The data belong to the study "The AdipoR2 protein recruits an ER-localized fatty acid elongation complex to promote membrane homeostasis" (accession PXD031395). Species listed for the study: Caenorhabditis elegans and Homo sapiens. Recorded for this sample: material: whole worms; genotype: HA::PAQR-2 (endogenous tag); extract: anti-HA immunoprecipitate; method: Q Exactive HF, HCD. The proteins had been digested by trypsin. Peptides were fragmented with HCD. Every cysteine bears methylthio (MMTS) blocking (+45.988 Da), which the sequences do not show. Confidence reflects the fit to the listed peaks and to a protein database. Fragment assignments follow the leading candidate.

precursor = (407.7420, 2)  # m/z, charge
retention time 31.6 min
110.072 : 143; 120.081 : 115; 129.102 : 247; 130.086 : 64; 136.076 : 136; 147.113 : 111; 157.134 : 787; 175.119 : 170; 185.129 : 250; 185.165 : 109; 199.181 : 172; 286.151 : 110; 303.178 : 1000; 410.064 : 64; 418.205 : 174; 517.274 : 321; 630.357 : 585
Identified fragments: y1 = 175.119, y2 = 303.178, y3 = 418.205, y4 = 517.274, y5 = 630.357, b2 = 185.129, y2-NH3 = 286.151, a2 = 157.134
Top candidate: ALLVDQR
Probability: 95%
Alternative assignments: none found
Modifications: none; Calculated mass: 813.4709 Da; Intensity explained: 75%; Bonds covered: 5 of 6; Measured neutral mass: 813.469 Da; Order not fixed by the main ion series: A1-L2